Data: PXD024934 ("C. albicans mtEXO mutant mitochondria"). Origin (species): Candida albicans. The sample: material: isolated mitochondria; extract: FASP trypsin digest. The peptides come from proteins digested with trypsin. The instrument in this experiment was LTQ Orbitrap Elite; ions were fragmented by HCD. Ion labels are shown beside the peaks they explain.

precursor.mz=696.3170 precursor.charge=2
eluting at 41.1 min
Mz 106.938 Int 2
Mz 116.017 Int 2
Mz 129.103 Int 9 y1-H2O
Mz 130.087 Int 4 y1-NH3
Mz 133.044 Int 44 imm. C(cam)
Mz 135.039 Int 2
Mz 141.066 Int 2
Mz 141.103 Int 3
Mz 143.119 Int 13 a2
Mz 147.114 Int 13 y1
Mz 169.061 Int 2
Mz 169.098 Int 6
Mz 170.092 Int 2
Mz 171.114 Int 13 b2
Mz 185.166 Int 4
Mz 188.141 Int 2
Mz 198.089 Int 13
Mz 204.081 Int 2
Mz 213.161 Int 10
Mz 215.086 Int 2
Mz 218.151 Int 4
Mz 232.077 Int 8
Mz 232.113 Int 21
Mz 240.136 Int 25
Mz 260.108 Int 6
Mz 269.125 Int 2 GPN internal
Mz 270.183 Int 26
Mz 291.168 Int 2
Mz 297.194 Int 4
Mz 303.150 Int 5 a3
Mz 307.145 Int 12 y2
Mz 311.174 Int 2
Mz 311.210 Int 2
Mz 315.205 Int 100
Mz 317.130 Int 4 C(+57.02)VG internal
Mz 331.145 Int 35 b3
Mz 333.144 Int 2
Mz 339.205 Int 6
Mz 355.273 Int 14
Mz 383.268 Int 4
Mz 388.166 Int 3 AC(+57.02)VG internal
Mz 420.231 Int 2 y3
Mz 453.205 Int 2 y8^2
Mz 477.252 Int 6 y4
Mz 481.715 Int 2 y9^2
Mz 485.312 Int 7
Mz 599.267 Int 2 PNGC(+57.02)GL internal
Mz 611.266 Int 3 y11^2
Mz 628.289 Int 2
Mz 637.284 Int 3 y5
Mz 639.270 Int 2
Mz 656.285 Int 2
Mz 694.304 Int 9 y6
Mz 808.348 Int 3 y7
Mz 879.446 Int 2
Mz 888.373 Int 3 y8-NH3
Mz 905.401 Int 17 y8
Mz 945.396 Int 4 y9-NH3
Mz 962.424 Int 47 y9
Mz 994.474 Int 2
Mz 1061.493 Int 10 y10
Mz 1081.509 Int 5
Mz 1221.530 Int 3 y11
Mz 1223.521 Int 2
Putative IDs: {"VAC(+57.02)VGPNGC(+57.02)GLC(+57.02)K": "99%"}
Intensity explained: 48%; Bonds covered: 11 of 12; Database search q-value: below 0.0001; Species: Candida albicans